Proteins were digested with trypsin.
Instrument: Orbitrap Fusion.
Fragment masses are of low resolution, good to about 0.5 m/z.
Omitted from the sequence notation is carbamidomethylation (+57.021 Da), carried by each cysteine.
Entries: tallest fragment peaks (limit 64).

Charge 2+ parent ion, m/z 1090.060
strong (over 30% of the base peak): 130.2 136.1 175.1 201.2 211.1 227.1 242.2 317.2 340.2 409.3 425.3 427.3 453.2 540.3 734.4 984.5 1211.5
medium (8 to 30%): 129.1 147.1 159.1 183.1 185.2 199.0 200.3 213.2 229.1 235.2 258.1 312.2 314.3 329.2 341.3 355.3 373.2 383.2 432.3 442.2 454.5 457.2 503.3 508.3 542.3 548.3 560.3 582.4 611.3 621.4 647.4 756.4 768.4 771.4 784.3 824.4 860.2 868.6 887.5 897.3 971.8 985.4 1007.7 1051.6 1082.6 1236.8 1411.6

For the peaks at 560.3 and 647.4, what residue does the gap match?
The step is 87.1; serine (S) has residue mass 87.0 and matches it.

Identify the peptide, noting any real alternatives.
LPELSVETVNISYSSGADGIK
Reliability: confident, 99%

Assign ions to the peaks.
129.1 [y(1)-H2O]; 136.1 [immonium Y]; 147.1 [y(1)]; 183.1 [a(2)]; 211.1 [b(2)]; 242.2 [y(2)-H2O]; 312.2 [a(3)]; 317.2 [y(3)]; 340.2 [b(3)]; 425.3 [a(4)]; 432.3 [y(4)]; 453.2 [b(4)]; 503.3 [y(5)]; 540.3 [b(5)]; 542.3 [y(6)-H2O]; 560.3 [y(6)]; 621.4 [b(6)-H2O]; 647.4 [y(7)]; 734.4 [y(8)]; 768.4 [b(7)]; 897.3 [y(9)]; 984.5 [y(10)]; 985.4 [y(10) isotope]; 1082.6 [b(10)]; 1211.5 [y(12)]; 1411.6 [y(14)]

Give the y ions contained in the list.
y1, y3, y4, y5, y6, y7, y8, y9, y10, y12 and y14.

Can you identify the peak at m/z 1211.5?
m/z 1211.5: y(12), the last 12 residues (NISYSSGADGIK), charge 1+.